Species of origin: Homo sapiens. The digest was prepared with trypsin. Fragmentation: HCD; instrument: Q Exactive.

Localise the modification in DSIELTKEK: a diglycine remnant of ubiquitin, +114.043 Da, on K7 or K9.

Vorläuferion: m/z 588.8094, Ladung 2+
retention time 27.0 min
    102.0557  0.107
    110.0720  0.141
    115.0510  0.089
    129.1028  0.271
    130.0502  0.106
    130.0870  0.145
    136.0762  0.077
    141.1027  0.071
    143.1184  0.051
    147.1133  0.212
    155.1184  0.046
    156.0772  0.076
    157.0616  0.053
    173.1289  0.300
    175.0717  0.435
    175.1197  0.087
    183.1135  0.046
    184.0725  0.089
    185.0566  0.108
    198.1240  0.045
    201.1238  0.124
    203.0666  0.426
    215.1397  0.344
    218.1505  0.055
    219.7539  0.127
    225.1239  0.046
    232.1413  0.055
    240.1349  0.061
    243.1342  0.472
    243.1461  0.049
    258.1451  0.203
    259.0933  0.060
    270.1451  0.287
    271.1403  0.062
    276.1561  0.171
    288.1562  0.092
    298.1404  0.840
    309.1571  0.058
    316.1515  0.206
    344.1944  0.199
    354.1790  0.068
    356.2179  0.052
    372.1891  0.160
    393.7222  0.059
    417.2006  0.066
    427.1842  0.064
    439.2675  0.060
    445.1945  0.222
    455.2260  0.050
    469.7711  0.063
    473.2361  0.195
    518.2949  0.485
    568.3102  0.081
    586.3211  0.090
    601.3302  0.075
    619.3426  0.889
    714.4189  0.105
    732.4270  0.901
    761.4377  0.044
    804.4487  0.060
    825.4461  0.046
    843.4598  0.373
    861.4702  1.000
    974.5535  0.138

Putting the modification on K7 matches y1 at 147.1133 and y2 at 276.1561; putting it on K9 does not. The site is K7, that is, DSIELTK[+114.0429]EK.

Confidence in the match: 0.99
Identified fragments: y1 = 147.11, y2 = 276.16, y3 = 518.29, y4 = 619.34, y5 = 732.43, y6 = 861.47, y7 = 974.55, b2 = 203.07, b3 = 316.15, b4 = 445.19, y1-H2O = 129.10, y1-NH3 = 130.09, y2-H2O = 258.15, y4-H2O = 601.33, y5-H2O = 714.42, y6-H2O = 843.46, b2-H2O = 185.06, b3-H2O = 298.14, b4-H2O = 427.18, a2 = 175.07, a3 = 288.16, a4 = 417.20, int. SI-CO = 173.13, int. SI-H2O = 183.11, int. SI = 201.12, int. LT = 215.14, int. IE-H2O = 225.12, int. IE = 243.13, int. TK[+114.0429] = 344.19, int. K[+114.0429]E-H2O = 354.18, int. IEL = 356.22, int. K[+114.0429]E = 372.19, int. TK[+114.0429]E-H2O = 455.23, int. TK[+114.0429]E = 473.24, int. ELTK[+114.0429] = 586.32, imm E = 102.06